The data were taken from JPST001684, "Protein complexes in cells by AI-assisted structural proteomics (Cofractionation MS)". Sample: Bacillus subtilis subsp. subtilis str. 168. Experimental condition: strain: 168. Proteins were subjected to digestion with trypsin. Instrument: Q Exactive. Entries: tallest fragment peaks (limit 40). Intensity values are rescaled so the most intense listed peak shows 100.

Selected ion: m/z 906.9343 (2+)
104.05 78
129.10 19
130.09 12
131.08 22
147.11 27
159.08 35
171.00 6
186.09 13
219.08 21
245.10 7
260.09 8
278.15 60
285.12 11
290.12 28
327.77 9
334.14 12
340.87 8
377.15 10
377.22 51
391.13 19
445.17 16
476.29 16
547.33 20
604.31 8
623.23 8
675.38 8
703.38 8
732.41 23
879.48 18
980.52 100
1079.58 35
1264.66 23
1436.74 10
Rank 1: SAMSGDGQVTFGQAVVMK
Match confidence: confident
Modifications: none
Formula: C76H125N21O26S2
Share of listed intensity explained: 83%
Observed mass: 1811.854 Da
Matched peaks: 147.11 = y(1) +K, 278.15 = y(2) +M, 377.22 = y(3) +V, 476.29 = y(4) +V, 547.33 = y(5) +A, 675.38 = y(6) +Q, 732.41 = y(7) +G, 879.48 = y(8) +F, 980.52 = y(9) +T, 1079.58 = y(10) +V, 159.08 = b(2) +SA, 290.12 = b(3) +M, 377.15 = b(4) +S, 129.10 = y(1)-H2O, 130.09 = y(1)-NH3, 131.08 = a(2), 186.09 = internal-GQ, 219.08 = internal-MS, 260.09 = internal-SGD, 391.13 = internal-MSGD, 104.05 = imm. M